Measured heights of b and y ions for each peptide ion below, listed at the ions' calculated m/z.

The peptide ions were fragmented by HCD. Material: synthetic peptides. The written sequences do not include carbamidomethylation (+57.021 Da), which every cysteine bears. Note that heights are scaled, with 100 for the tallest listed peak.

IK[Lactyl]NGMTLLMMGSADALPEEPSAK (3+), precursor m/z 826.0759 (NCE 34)
147.113 8 y1
218.150 5 y2
305.182 4 y3
314.207 10 b2
379.190 9 y7++
402.235 69 y4
415.726 6 b7++
428.250 3 b3
472.268 21 b8++
485.272 4 b4
531.277 14 y5
537.788 5 b9++
616.312 4 b5
660.320 6 y6
675.335 4 b12++
717.360 9 b6
757.373 100 y7
830.444 24 b7
870.457 17 y8
941.494 7 y9
943.528 15 b8
1056.521 18 y10
1074.569 8 b9
1127.558 9 y11
1214.590 5 y12
1262.630 2 b11
1271.611 13 y13
1402.652 4 y14

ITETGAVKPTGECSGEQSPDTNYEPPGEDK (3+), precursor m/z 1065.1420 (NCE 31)
147.113 7 y1
215.139 8 b2
262.140 7 y2
445.229 2 b4
448.204 1 y4
502.251 3 b5
528.290 1 b11++
545.257 11 y5
573.288 6 b6
642.309 100 y6
672.356 17 b7
672.827 1 b13++
681.296 10 y12++
771.352 9 y7
800.451 4 b8
934.415 3 y8
1098.437 1 y20++
1149.506 6 y10
1184.616 2 b12
1261.535 1 y23++
1276.558 3 b24++
1361.586 13 y12
1448.618 8 y13
1745.801 12 b17
1762.740 3 y16

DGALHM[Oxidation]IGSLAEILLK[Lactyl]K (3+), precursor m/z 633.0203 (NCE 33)
147.113 26 y1
173.056 7 b2
244.093 15 b3
287.202 6 y4++
347.229 100 y2
406.192 6 b8++
449.708 20 b9++
460.313 88 y3
494.236 18 b5
506.250 9 b10++
573.397 95 y4
606.290 9 b12++
641.271 25 b6
686.481 60 y5
754.355 22 b7
811.377 21 b8
815.524 55 y6
886.561 51 y7
898.409 59 b9
1011.493 18 b10
1082.530 16 b11
1086.677 7 y9
1211.573 30 b12